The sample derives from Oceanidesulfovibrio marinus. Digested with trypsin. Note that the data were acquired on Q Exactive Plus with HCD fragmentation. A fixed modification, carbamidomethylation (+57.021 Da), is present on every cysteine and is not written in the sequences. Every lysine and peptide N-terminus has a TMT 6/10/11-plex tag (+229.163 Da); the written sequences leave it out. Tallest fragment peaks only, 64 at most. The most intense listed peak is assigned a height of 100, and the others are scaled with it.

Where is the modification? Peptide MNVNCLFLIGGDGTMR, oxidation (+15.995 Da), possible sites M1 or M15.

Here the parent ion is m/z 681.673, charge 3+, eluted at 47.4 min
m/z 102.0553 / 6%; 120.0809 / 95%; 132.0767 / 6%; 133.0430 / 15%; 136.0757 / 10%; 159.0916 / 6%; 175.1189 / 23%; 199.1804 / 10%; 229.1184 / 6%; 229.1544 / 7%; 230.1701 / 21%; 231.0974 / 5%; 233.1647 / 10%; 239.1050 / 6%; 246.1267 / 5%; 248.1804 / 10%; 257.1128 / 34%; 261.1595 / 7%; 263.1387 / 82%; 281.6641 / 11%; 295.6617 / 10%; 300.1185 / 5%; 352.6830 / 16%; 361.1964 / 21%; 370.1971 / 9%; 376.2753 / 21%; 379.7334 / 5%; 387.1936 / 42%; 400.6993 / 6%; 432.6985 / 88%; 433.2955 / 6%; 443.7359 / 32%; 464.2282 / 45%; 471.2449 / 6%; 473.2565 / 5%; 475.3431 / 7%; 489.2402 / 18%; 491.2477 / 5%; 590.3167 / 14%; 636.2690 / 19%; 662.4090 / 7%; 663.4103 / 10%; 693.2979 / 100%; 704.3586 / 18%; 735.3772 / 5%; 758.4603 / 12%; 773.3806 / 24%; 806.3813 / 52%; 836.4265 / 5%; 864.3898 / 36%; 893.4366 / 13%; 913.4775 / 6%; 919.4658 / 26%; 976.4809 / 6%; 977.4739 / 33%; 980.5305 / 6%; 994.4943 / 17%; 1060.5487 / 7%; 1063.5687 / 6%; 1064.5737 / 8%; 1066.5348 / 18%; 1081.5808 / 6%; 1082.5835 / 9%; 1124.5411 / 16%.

M1 bears the modification, and the peptide is M[Oxidation]NVNCLFLIGGDGTMR. Placement on M1 fits y4 at 464.2282, y7 at 693.2979 and y8 at 806.3813; placement on M15 does not.

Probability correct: 0.99
Peak identities: y1 +R 175.12, y4 +GTM 464.23, y7 +GGD 693.30, y8 +I 806.38, y9 +L 919.47, y10 +F 1066.53, b2 +M[Oxidation]N 491.25, b3 +V 590.32, b4 +N 704.36, b5 +C 864.39, b6 +L 977.47, b7 +F 1124.54, b6-CH4SO 913.48, b7-CH4SO 1060.55, int(LF-CO) 233.16, int(LF) 261.16, imm. F 120.08, imm. C(cam) 133.04, tag ion 230.17